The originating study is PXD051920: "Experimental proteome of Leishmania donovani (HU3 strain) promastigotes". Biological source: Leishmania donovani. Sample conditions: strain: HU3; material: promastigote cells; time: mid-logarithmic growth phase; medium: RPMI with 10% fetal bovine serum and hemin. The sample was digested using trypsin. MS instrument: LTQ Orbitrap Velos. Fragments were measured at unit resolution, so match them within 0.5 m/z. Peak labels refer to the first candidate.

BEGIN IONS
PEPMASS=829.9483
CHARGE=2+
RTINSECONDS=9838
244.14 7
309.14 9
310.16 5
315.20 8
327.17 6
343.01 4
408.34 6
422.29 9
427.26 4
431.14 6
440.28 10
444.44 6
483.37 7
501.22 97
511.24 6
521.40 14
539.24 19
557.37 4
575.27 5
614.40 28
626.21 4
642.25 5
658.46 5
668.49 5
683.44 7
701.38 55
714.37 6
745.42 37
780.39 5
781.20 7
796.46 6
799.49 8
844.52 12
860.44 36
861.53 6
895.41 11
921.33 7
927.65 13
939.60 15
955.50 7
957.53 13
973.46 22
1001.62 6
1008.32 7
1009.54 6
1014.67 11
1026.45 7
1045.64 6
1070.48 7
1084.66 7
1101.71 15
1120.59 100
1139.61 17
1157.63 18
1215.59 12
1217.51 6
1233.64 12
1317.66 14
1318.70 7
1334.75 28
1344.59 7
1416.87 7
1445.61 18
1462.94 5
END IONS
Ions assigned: y2 at 244.14, y3 at 315.20, y5 at 575.27, y7 at 745.42, y8 at 860.44, y9 at 973.46, y10 at 1120.59, y11 at 1233.64, y12 at 1334.75, y14 2+ at 780.39, b5 at 539.24, b7 at 799.49, b10 at 1084.66, b11 at 1215.59, b12 at 1344.59, y4-NH3 at 427.26, y5-H2O at 557.37, y9-H2O at 955.50, y12-NH3 at 1317.66, b4-H2O at 408.34, b5-H2O at 521.40, a5 at 511.24, a6 at 658.46, y8 isotope at 861.53, y12-NH3 isotope at 1318.70
Best candidate: VPQTIFLDGLMEAPK
Chance of being right: 99%
Elemental formula: C76H123N17O22S | Precursor error: +4.3 ppm | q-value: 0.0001 | Order not shown by the fragments: P2-Q3, G9-L10, P14-K15